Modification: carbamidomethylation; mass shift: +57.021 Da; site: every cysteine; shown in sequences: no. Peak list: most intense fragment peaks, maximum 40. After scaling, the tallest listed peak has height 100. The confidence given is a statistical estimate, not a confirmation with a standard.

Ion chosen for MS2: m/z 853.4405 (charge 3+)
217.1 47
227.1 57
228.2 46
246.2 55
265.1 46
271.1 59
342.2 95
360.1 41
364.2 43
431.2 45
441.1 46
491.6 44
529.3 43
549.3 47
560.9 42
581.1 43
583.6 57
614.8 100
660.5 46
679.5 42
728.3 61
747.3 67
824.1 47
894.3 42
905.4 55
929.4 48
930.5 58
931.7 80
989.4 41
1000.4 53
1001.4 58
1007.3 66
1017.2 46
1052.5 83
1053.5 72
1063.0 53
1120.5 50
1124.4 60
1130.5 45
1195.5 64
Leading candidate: EYTDNRIDLVSSIFDSISEVKK 60%
Precursor neutral mass: 2557.300 Da
Fragment assignments: 265.1: a2, 560.9: b9++, 905.4: y8, 1007.3: b8, 1052.5: y9, 1120.5: b9

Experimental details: Sample from Bacillus subtilis subsp. subtilis NCIB 3610 = ATCC 6051 = DSM 10. Experimental condition: strain: NCIB 3610; material: pellicle biofilm cells; time: 28 h. Enzyme used for proteolysis: trypsin. Fragmented using HCD. Fragments were measured at unit resolution, so match them within 0.5 m/z.